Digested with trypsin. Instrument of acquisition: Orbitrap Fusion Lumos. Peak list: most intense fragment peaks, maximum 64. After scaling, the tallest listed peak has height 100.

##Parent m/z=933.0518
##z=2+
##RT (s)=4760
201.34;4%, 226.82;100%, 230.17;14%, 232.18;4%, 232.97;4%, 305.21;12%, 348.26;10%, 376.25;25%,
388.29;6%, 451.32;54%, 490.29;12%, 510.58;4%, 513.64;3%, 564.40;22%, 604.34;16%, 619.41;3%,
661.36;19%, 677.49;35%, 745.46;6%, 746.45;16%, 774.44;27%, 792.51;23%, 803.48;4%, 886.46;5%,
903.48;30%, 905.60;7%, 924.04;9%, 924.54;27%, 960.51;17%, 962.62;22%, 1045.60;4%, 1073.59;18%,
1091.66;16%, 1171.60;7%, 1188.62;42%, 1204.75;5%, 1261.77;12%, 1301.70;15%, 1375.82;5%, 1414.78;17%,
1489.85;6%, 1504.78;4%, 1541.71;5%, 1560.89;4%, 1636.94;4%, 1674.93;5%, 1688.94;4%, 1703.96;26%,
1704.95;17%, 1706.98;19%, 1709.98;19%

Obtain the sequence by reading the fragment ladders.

The precursor sits at m/z 933.0518 with charge 2+, so the neutral mass is 1864.089 Da.

y series | from C-terminus | start H2O + H+ (19.018):
y1 451.32: +432.30 = K(+304.21)
y2 564.40: +113.08 = L/I
y3 677.49: +113.09 = L/I
y4 792.51: +115.02 = D
y5 905.60: +113.09 = L/I
y6 962.62: +57.02 = G
y7 1091.66: +129.04 = E
y8 1204.75: +113.09 = L/I
y9 1261.77: +57.02 = G
y10 1375.82: +114.05 = N
y11 1489.85: +114.03 = N
Step from the final y ion to the whole peptide (MH+): 375.25 = A with the terminal +304.21

With a proton (1.007) as the starting point, the b ladder from the N-terminus reads:
b1 376.25: +375.24 = A with the terminal +304.21
b2 490.29: +114.04 = N
b3 604.34: +114.05 = N
b4 661.36: +57.02 = G
b5 774.44: +113.08 = L/I
b6 903.48: +129.04 = E
b7 960.51: +57.03 = G
b8 1073.59: +113.08 = L/I
b9 1188.62: +115.03 = D
b10 1301.70: +113.08 = L/I
b11 1414.78: +113.08 = L/I
MH+ - H2O - last b ion: 432.31 = K(+304.21)

Spectrum assigned to [TMTpro]-ANNGIEGIDLLK[TMTpro] (calc. 1864.092 Da). These steps cannot tell L from I.

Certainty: 99%
Labelled peaks:
y1: 451.32
y2: 564.40
y3: 677.49
y4: 792.51
y5: 905.60
y6: 962.62
y7: 1091.66
y8: 1204.75
y9: 1261.77
y10: 1375.82
y11: 1489.85
b1: 376.25
b2: 490.29
b3: 604.34
b4: 661.36
b5: 774.44
b6: 903.48
b7: 960.51
b8: 1073.59
b9: 1188.62
b10: 1301.70
b11: 1414.78
b6-NH3: 886.46
a1: 348.26
a5: 746.45
a8: 1045.60
precursor-H2O 2+: 924.04
precursor-NH3 2+: 924.54
tag ion: 305.21